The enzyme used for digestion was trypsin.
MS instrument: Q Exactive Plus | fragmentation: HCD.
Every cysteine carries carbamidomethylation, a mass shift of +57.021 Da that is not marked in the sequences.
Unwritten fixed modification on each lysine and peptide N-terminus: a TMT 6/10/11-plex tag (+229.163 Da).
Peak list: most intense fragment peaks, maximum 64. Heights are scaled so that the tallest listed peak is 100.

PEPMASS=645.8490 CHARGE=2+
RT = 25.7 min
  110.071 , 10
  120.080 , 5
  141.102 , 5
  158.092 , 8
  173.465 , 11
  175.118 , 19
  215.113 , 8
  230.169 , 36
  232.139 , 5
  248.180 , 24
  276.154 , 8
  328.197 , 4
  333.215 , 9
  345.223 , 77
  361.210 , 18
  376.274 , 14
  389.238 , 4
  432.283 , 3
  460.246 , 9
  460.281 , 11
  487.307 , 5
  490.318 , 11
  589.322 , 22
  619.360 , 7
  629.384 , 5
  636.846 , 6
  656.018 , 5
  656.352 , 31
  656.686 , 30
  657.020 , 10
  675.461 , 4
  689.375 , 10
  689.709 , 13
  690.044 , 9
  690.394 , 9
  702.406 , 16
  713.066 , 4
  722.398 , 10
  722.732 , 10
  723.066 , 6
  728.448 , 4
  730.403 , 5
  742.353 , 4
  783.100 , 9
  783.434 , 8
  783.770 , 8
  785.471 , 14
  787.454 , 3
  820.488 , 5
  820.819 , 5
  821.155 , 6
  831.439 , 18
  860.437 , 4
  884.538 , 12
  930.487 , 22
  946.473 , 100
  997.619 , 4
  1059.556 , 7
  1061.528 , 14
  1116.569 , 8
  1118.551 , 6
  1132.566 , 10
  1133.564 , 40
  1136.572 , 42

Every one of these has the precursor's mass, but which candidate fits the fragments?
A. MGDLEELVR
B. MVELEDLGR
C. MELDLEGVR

Final answer: B, MVELEDLGR. Counting the matched b and y ions gives 4 for A, 13 for B and 6 for C.

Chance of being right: 99%
Fragment assignments: 158.092 y1-NH3, 175.118 y1, 215.113 y2-NH3, 230.169 whole tag, 232.139 y2, 328.197 y3-NH3, 333.215 a1, 345.223 y3, 361.210 b1, 432.283 a2, 460.246 y4, 460.281 b2, 589.322 b3, 636.846 precursor-H2O++, 702.406 b4, 831.439 b5, 930.487 y8, 946.473 b6, 1059.556 b7, 1116.569 b8